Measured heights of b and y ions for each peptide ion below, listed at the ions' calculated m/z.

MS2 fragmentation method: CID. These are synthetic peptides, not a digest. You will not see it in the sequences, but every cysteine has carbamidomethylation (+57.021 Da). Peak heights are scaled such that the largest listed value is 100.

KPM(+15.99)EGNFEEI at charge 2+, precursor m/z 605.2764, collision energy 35
226.155 2 b2
261.145 8 y2
373.190 3 b3
390.187 3 y3
410.687 1 b7++
475.208 9 b8++
502.233 3 b4
537.255 4 y4
539.729 100 b9++
559.254 2 b5
673.297 8 b6
820.366 16 b7
837.362 1 y7
949.408 47 b8
984.398 2 y8
1078.451 27 b9

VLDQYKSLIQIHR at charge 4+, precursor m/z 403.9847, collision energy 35
185.112 10 y4+++
213.160 5 b2
277.164 1 y4++
312.178 3 y2
333.706 2 y5++
386.565 4 y9+++
425.262 5 y3
429.251 3 y10+++
433.764 1 y7++
456.245 2 b4
467.593 100 y11+++
474.263 6 b8++
505.288 68 y12+++
553.320 4 y4
579.343 3 y9++
643.372 2 y10++
700.886 1 y11++

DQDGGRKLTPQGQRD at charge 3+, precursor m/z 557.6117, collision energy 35
244.093 13 b2
350.672 44 y6++
359.120 6 b3
401.196 6 y7++
418.204 3 y3
435.725 10 b8++
475.226 24 y4
486.249 14 b9++
521.786 3 y9++
534.775 1 b10++
598.805 5 b11++
599.836 4 y10++
603.284 9 y5
627.315 1 b12++
628.347 4 y11++
629.264 3 b6
656.858 44 y12++
691.345 1 b13++
700.337 65 y6
714.371 100 y13++
757.359 6 b7
801.385 13 y7
870.443 3 b8
914.469 1 y8
971.490 10 b9

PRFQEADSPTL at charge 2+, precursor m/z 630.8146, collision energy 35
233.150 5 y2
254.161 5 b2
330.202 29 y3
401.230 6 b3
417.234 20 y4
422.701 2 b7++
466.217 7 b8++
514.743 19 b9++
529.288 18 b4
532.261 6 y5
565.267 100 b10++
582.288 5 y10++
603.298 30 y6
658.331 16 b5
729.368 13 b6
732.341 3 y7
844.395 49 b7
860.400 4 y8
931.427 49 b8
1007.468 4 y9
1028.480 1 b9
1129.527 5 b10

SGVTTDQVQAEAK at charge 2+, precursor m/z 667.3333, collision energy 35
218.150 8 y2
244.129 5 b3
345.177 10 b4
347.193 9 y3
418.230 31 y4
446.225 9 b5
495.249 2 y9++
546.288 100 y5
561.251 13 b6
595.307 19 y11++
623.817 9 y12++
645.357 26 y6
689.310 6 b7
773.415 19 y7
788.378 19 b8
888.442 59 y8
916.437 24 b9
987.474 11 b10
989.490 58 y9
1090.537 53 y10
1116.517 20 b11
1187.554 11 b12

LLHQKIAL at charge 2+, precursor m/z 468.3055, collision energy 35
203.139 6 y2
227.175 3 b2
355.221 100 y6++
364.234 9 b3
367.240 3 b6++
402.758 23 b7++
411.763 13 y7++
444.318 4 y4
492.293 2 b4
572.377 10 y5
620.388 3 b5
709.436 12 y6
733.472 7 b6
804.509 4 b7

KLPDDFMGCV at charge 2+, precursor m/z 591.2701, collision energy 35
242.186 19 b2
278.117 9 y2
335.138 21 y3
424.205 1 b7++
452.715 4 b8++
454.266 7 b4
466.179 16 y4
532.731 100 b9++
569.293 14 b5
613.247 9 y5
716.361 18 b6
728.274 5 y6
843.301 3 y7
847.402 47 b7
904.423 18 b8
940.354 63 y8
1064.454 18 b9

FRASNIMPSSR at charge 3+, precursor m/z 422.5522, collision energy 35
223.622 12 y4++
289.142 4 y5++
345.684 8 y6++
349.183 2 y3
402.705 12 y7++
410.710 100 b7++
446.236 76 y4
576.289 1 b5
577.276 5 y5
689.373 16 b6
690.360 6 y6
820.413 4 b7

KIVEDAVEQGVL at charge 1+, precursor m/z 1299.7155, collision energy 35
585.324 5 b5
656.361 3 b6
755.430 16 b7
884.472 18 b8
1012.531 27 b9
1069.552 14 b10
1168.621 100 b11

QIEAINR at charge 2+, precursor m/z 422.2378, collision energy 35
175.119 7 y1
242.150 14 b2
289.162 100 y2
301.666 13 y5++
358.208 1 y6++
371.193 22 b3
402.246 53 y3
442.230 3 b4
473.283 32 y4
555.314 2 b5
602.326 38 y5
669.357 2 b6
715.410 4 y6